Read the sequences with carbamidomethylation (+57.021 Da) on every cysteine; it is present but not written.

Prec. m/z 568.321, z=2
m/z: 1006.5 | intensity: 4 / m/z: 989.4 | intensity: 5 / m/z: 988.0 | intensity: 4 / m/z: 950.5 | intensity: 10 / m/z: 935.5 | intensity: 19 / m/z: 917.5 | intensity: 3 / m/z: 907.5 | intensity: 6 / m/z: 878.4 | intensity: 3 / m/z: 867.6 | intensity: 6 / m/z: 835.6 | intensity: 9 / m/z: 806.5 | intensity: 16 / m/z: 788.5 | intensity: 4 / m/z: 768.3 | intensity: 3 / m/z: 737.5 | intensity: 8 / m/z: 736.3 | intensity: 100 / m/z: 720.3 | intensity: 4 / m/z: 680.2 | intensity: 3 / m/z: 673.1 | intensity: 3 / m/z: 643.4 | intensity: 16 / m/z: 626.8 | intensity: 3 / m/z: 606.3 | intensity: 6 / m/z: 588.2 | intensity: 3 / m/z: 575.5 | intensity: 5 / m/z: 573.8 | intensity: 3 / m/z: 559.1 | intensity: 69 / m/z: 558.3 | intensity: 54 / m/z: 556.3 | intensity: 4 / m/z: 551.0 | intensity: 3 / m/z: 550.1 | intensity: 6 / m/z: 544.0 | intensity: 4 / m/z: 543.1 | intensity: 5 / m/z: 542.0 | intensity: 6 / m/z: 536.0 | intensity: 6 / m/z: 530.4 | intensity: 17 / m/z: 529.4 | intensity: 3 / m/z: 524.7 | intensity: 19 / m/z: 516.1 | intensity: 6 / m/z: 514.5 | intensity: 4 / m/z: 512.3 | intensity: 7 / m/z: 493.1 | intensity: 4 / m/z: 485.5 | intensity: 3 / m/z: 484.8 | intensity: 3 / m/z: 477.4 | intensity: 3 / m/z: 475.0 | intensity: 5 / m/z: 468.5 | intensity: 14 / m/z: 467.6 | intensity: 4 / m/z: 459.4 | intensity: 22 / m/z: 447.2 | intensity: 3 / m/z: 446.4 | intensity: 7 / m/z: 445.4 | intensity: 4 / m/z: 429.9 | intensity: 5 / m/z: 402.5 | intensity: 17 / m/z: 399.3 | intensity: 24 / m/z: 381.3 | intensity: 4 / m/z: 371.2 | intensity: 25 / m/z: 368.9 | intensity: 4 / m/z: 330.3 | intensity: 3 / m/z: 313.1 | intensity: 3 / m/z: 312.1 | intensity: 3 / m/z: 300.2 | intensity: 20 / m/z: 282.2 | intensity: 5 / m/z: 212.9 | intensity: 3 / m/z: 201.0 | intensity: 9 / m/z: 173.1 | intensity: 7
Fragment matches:
402.5  y4
530.4  y5
643.4  y6
806.5  y7
935.5  y8
468.5  y8²⁺
524.7  y9²⁺
201.0  b2
330.3  b3
493.1  b4
606.3  b5
989.4  b9
512.3  y5-H2O
788.5  y7-H2O
917.5  y8-H2O
459.4  y8-H2O²⁺
312.1  b3-H2O
588.2  b5-H2O
173.1  a2
559.1  p-H2O²⁺
Best candidate: SLEYLKPTGK, probability 99%
Modifications: none; Elemental formula: C52H86N12O16; Theoretical neutral mass: 1134.6285 Da; Share of listed intensity explained: 40%; Backbone bonds with an ion: 7 of 9; Observed mass: 1134.627 Da; Residues whose order the peaks leave open: P7-G9

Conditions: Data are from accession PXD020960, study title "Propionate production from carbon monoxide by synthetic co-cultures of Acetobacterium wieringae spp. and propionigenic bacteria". The study covers Acetobacterium wieringae and Anaerotignum neopropionicum DSM 3847. The sample: strain: Acetobacterium wieringae strain JM + Anaerotignum neopropionicum DSM 3847; material: cell pellet; treatment: carbon monoxide with 20 mM acetate; medium: basal medium with 1 mM formate, 0.1 g/L yeast extract, 20 mM acetate, CO/N2/CO2 (50:30:20) headspace; time: day 15; extract: SDS lysate, in-gel trypsin digest; fraction: gel slice 3. enzyme=trypsin. Setup: LTQ Orbitrap, CID. Low-resolution MS/MS; allow 0.5 m/z on fragment masses.